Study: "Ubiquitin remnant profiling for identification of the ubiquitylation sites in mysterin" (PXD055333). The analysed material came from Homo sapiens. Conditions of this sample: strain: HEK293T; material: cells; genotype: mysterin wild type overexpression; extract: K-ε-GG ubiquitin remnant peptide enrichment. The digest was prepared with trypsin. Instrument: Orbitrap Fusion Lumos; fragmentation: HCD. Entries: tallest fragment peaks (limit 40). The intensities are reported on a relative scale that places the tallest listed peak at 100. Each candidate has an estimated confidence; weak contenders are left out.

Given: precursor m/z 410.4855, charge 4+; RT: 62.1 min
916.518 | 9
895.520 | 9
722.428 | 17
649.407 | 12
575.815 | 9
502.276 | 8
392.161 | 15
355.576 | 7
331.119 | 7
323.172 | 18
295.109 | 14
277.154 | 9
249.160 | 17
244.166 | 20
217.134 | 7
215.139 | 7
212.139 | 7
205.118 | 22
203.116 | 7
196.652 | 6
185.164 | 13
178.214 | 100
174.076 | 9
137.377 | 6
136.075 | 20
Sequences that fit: {"LYLVFSK[+114.0429]EELRK": "80%", "LYLVFSKEELRK[+114.0429]": "5%"}
Localization is not certain.
Source protein: Nuclear pore complex protein Nup107 (NUP107, P57740)
Measured neutral mass: 1637.913 Da
Assigned peaks, taking the likeliest candidate:
- Imm-Y, 136.075
- a2, 249.160
- b2, 277.154
- y7++, 502.276
- y8++, 575.815
- y6, 916.518